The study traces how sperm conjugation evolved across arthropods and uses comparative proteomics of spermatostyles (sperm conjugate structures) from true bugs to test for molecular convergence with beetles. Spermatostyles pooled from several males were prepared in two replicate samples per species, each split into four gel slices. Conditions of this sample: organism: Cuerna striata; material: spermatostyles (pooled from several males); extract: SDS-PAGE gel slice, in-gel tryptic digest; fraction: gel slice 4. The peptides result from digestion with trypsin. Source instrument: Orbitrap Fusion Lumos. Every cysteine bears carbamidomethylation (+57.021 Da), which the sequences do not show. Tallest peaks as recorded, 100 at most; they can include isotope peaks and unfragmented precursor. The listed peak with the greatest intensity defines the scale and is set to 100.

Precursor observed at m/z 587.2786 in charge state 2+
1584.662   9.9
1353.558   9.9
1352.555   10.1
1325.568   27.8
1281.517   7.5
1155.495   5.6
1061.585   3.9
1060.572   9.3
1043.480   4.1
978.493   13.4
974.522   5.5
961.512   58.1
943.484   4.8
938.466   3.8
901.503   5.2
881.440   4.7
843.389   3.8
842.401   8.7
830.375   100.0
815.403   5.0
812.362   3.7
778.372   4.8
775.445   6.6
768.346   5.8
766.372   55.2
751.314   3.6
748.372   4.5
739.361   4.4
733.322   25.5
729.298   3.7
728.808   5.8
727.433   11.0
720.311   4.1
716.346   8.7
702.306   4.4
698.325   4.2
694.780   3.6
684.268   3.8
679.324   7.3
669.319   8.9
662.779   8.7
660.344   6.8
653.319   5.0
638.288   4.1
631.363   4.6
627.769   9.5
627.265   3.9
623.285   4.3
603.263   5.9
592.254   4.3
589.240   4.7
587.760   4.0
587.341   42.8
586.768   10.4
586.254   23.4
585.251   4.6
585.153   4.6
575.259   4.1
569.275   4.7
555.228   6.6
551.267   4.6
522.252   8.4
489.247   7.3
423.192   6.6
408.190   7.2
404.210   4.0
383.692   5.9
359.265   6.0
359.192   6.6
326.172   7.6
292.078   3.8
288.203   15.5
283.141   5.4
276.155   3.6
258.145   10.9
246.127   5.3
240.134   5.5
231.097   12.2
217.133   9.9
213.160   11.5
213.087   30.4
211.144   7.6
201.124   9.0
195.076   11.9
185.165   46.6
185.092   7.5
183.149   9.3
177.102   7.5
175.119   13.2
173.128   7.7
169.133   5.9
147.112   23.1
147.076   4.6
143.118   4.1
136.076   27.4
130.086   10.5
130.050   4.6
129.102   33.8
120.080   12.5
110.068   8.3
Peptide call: ETLPFYM[+15.9949]EK (prob. 99%)
Mods: oxidation on M7
Monoisotopic mass: 1172.5424 Da
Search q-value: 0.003
From protein: glutathione transferase (g.20811, A0A1B6FVC9)
Position in protein: 68-76
Peak identities:
| m/z | ion |
|---|---|
| 120.080 | imm(F) |
| 129.102 | y1-18 |
| 130.086 | y1-17 |
| 136.076 | imm(Y) |
| 147.112 | y1 |
| 213.087 | b2-18 |
| 231.097 | b2 |
| 258.145 | y2-18 |
| 276.155 | y2 |
| 326.172 | b3-18 |
| 359.192 | y3-64 |
| 408.190 | internal PFY |
| 423.192 | y3 |
| 522.252 | y4-64 |
| 555.228 | internal PFYM[+15.9949] |
| 669.319 | y5-64 |
| 684.268 | internal PFYM[+15.9949]E |
| 733.322 | y5 |
| 766.372 | y6-64 |
| 812.362 | y6-18 |
| 830.375 | y6 |